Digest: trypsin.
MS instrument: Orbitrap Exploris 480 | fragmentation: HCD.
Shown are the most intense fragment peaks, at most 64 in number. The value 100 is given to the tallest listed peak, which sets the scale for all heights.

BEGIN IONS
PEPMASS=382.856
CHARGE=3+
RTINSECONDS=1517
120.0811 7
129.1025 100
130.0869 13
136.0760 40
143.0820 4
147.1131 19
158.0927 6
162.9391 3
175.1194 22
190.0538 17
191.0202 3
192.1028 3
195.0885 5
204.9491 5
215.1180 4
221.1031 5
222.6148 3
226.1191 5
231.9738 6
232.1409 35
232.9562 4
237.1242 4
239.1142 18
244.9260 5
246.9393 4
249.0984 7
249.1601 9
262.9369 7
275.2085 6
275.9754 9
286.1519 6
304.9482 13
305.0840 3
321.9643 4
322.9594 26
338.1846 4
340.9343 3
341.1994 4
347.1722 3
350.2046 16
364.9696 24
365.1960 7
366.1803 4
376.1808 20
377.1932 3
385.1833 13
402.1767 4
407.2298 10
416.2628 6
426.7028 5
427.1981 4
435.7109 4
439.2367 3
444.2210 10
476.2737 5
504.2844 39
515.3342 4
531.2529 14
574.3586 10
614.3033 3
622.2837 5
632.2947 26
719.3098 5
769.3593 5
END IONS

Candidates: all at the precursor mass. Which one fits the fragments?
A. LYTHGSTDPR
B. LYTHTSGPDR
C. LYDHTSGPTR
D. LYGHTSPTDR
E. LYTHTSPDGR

Answer: E, LYTHTSPDGR. b and y ions with a match: 5 for A, 8 for B, 2 for C, 2 for D and 10 for E.

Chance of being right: 99%
Peaks accounted for: 136.08 = immonium Y; 158.09 = y1-NH3; 175.12 = y1; 222.61 = y4 2+; 232.14 = y2; 249.16 = a2; 347.17 = y3; 350.20 = a3; 376.18 = y7-H2O 2+; 385.18 = y7 2+; 402.18 = int(YTH); 426.70 = y8-H2O 2+; 427.20 = y4-NH3; 435.71 = y8 2+; 444.22 = y4; 531.25 = y5; 632.29 = y6; 769.36 = y7